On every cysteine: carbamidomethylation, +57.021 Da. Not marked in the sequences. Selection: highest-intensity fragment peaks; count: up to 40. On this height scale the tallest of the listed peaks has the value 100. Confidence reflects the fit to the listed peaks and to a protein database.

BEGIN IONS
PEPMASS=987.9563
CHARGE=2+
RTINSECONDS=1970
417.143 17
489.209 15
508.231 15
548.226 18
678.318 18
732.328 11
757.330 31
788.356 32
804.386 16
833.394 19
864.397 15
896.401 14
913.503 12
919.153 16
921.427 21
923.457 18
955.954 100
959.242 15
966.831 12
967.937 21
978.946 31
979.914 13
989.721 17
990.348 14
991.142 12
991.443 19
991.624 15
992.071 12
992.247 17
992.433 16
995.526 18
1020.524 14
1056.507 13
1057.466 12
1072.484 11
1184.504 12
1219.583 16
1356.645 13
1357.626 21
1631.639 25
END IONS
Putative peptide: IASEM[+15.9949]AHEAVELTAAEMR [60%]
Assigned peaks: 489.21 -> y4-NH3; 678.32 -> y6; 978.95 -> p-H2O 2+; 1184.50 -> b11; 1219.58 -> y11; 1356.65 -> y12

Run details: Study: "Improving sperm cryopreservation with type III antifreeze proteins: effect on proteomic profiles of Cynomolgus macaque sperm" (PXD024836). Digestion of the proteins employed trypsin. The experiment used timsTOF Pro as its mass spectrometer.